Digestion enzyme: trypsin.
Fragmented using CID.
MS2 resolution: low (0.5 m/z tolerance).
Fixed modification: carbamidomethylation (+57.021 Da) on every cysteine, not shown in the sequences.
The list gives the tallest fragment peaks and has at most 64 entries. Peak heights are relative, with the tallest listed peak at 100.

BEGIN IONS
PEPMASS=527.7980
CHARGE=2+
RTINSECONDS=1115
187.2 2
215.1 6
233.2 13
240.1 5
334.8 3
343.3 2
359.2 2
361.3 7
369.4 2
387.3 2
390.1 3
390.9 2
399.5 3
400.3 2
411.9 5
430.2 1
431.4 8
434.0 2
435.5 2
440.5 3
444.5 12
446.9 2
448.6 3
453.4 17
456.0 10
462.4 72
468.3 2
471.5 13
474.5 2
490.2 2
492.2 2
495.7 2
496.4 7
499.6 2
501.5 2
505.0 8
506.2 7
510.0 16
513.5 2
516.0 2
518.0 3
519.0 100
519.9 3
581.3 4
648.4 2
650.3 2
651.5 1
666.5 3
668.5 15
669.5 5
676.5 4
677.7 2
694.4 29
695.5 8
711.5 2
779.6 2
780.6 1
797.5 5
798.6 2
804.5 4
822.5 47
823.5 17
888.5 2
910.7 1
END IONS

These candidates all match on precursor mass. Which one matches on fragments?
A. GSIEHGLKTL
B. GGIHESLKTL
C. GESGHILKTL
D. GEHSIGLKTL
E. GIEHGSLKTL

GSIEHGLKTL (A). In terms of matched b and y ions, the counts are 16 for A, 9 for B, 12 for C, 10 for D and 9 for E.

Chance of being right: 0.99
Ion assignments:
* 215.1 = y2-H2O
* 233.2 = y2
* 240.1 = b3-H2O
* 334.8 = y6++
* 343.3 = y3-H2O
* 361.3 = y3
* 453.4 = b9-H2O++
* 456.0 = y8++
* 462.4 = b9++
* 506.2 = b5-H2O
* 519.0 = parent-H2O++
* 581.3 = b6
* 666.5 = a7
* 668.5 = y6
* 669.5 = y6 isotope
* 676.5 = b7-H2O
* 677.7 = b7-H2O isotope
* 694.4 = b7
* 695.5 = b7 isotope
* 779.6 = y7-H2O
* 780.6 = y7-H2O isotope
* 797.5 = y7
* 798.6 = y7 isotope
* 804.5 = b8-H2O
* 822.5 = b8
* 823.5 = b8 isotope